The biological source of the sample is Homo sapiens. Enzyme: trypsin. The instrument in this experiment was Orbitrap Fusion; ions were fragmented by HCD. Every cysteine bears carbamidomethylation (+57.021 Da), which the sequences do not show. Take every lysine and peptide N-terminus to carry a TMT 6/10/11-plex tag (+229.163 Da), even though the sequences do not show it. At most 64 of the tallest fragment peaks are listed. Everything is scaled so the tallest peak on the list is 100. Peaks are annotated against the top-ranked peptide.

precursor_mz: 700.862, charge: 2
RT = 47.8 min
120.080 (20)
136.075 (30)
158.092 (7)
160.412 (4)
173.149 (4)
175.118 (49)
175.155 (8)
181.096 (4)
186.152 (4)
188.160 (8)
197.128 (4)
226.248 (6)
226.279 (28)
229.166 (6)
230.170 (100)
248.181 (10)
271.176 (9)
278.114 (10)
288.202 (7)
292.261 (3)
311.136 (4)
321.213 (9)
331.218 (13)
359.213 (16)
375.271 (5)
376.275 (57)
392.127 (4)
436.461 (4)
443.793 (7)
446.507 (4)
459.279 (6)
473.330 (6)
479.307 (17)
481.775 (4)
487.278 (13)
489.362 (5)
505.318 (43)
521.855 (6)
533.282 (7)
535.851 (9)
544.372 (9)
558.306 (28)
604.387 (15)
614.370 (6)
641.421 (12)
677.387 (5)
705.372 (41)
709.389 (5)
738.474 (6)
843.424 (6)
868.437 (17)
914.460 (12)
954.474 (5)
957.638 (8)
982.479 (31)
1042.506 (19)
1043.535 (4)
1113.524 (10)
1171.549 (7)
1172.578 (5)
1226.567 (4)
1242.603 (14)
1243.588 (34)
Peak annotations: y1 +R at 175.118; y2 +L at 288.202; y4 +NM at 533.282; y6 +FY at 843.424; y7 +A at 914.460; y8 +Q at 1042.506; b1 +E at 359.213; b2 +Q at 487.278; b3 +A at 558.306; b4 +F at 705.372; b5 +Y at 868.437; b6 +N at 982.479; b7 +M at 1113.524; y1-NH3 at 158.092; y2-NH3 at 271.176; a1 at 331.218; a2 at 459.279; immonium F at 120.080; immonium Y at 136.075; intact tag at 230.170
Top hit: EQAFYNMLR
How sure: 0.99
Modified residues: only the fixed ones
Explained intensity: 51%
Bond coverage: 8 of 8
Species: Homo sapiens